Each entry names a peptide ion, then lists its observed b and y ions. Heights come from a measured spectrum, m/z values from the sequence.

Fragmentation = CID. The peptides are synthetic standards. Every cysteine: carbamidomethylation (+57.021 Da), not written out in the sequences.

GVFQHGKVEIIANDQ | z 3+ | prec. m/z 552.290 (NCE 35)
262.103 40 y2
376.146 20 y3
427.238 10 b8 2+
432.224 10 b4
447.183 40 y4
491.759 30 b9 2+
515.282 10 y9 2+
543.793 80 y10 2+
560.267 10 y5
604.843 210 b11 2+
612.323 10 y11 2+
626.305 10 b6
640.362 200 b12 2+
673.352 20 y6
676.352 10 y12 2+
697.383 260 b13 2+
749.886 20 y13 2+
754.896 999 b14 2+

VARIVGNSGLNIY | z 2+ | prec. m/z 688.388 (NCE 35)
295.165 30 y2
484.288 20 b10 2+
539.366 190 b5
541.309 250 b11 2+
579.314 10 y5
596.388 50 b6
597.851 999 b12 2+
666.346 130 y6
710.431 50 b7
797.463 30 b8
837.410 60 y8
936.479 10 y9
967.568 100 b10
1081.611 100 b11

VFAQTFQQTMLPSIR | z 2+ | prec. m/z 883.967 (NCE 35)
375.235 20 y3
472.288 999 y4
473.263 230 y8 2+
547.287 10 b5
585.372 280 y5
694.356 30 b6
716.412 100 y6
725.380 30 y12 2+
760.898 70 y13 2+
817.460 90 y7
822.414 30 b7
945.519 70 y8
950.473 50 b8
1051.521 30 b9
1073.577 90 y9
1182.561 130 b10
1220.646 60 y10
1295.645 500 b11
1321.693 60 y11
1592.814 30 b14

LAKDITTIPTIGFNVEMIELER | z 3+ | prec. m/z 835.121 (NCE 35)
304.162 30 y2
313.223 10 b3
395.710 10 y6 2+
417.246 80 y3
428.250 20 b4
428.761 20 b8 2+
460.231 10 y7 2+
477.287 10 b9 2+
509.766 30 y8 2+
527.811 20 b10 2+
541.334 50 b5
546.288 160 y4
566.787 40 y9 2+
584.353 40 b11 2+
612.864 30 b12 2+
640.321 40 y10 2+
642.382 50 b6
659.372 140 y5
668.832 60 y11 2+
686.398 70 b13 2+
725.374 160 y12 2+
743.430 220 b7
775.898 60 y13 2+
790.413 220 y6
792.953 220 b15 2+
824.424 999 y14 2+
856.514 639 b8
857.475 220 b16 2+
880.966 100 y15 2+
919.455 360 y7
922.995 50 b17 2+
931.490 30 y16 2+
953.567 30 b9
979.537 100 b18 2+
982.014 70 y17 2+
1018.524 130 y8
1038.556 40 y18 2+
1044.058 80 b19 2+
1054.614 70 b10
1096.069 40 y19 2+
1100.600 50 b20 2+
1132.567 130 y9
1160.117 40 y20 2+
1165.122 60 b21 2+
1167.698 70 b11
1195.635 20 y21 2+
1224.720 40 b12
1279.635 70 y10
1336.657 200 y11
1371.788 20 b13
1647.841 30 y14

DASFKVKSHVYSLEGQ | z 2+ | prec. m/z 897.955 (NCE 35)
274.103 10 b3
333.140 30 y3
421.172 20 b4
446.225 30 y4
533.257 90 y5
549.267 40 b5
550.298 40 b10 2+
574.291 20 y10 2+
631.830 40 b11 2+
648.335 220 b6
675.346 40 b12 2+
687.872 50 y12 2+
696.320 170 y6
731.888 340 b13 2+
761.407 60 y13 2+
776.430 90 b7
795.388 60 y7
796.409 999 b14 2+
804.923 100 y14 2+
824.920 290 b15 2+
840.441 360 y15 2+
863.462 50 b8
932.447 90 y8
1000.521 100 b9
1019.479 230 y9
1099.589 310 b10
1147.574 190 y10
1246.643 150 y11
1262.653 270 b11
1349.685 60 b12
1374.738 40 y12
1462.769 80 b13
1648.833 10 b15

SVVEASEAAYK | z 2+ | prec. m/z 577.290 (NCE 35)
187.108 180 b2
286.176 160 b3
310.176 150 y2
381.213 110 y3
415.219 140 b4
452.250 90 y4
484.240 999 y9 2+
486.256 150 b5
533.774 10 y10 2+
581.293 20 y5
668.325 410 y6
702.330 30 b7
739.362 490 y7
773.368 60 b8
844.405 100 b9
868.405 509 y8
967.473 729 y9
1007.468 70 b10

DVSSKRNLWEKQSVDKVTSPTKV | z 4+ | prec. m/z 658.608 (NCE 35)
215.103 40 b2
246.181 50 y2
302.135 20 b3
347.229 10 y3
358.545 10 y10 3+
387.556 10 y11 3+
394.206 10 b7 2+
430.266 90 y8 2+
444.282 150 y4
472.940 20 y13 3+
487.779 30 y9 2+
515.954 30 y14 3+
517.262 10 b5
520.271 20 b13 3+
531.314 120 y5
537.314 30 y10 2+
543.788 70 b9 2+
553.293 50 b14 3+
577.981 50 y15 3+
580.830 60 y11 2+
591.636 170 b15 3+
608.309 90 b10 2+
615.675 40 y16 3+
632.361 340 y6
634.334 999 b16 3+
644.859 40 y12 2+
667.357 150 b17 3+
672.357 140 b11 2+
673.363 50 b6
701.039 260 b18 3+
705.723 50 y18 3+
708.906 30 y13 2+
730.050 270 b19 3+
731.430 230 y7
736.386 100 b12 2+
748.422 50 y19 3+
762.401 100 b20 3+
773.428 150 y14 2+
777.432 30 y20 3+
779.902 110 b13 2+
787.406 80 b7
796.084 30 b21 3+
806.443 509 y21 3+
829.436 200 b14 2+
839.466 420 y22 3+
859.525 60 y8
866.467 70 y15 2+
886.950 390 b15 2+
900.490 40 b8
923.009 10 y16 2+
950.997 170 b16 2+
974.552 50 y9
980.031 20 y17 2+
1000.532 60 b17 2+
1051.055 30 b18 2+
1073.620 10 y10
1086.569 70 b9
1094.572 50 b19 2+
1215.612 20 b10

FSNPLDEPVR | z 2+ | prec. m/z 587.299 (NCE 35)
175.119 20 y1
235.108 60 b2
349.151 120 b3
371.240 210 y3
413.227 110 y7 2+
446.203 20 b4
470.248 629 y8 2+
500.283 390 y4
513.764 30 y9 2+
559.287 50 b5
615.310 190 y5
674.314 240 b6
728.394 50 y6
803.357 60 b7
825.446 999 y7
939.489 170 y8
999.478 30 b9
1026.521 20 y9

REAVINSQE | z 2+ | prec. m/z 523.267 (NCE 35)
148.060 30 y1
276.119 130 y2
285.174 30 b5 2+
286.151 30 b2
342.195 70 b6 2+
357.188 80 b3
363.151 240 y3
385.711 280 b7 2+
449.741 569 b8 2+
456.257 769 b4
477.194 549 y4
569.341 999 b5
590.278 430 y5
683.383 549 b6
689.346 50 y6
760.384 30 y7
770.416 260 b7
898.474 470 b8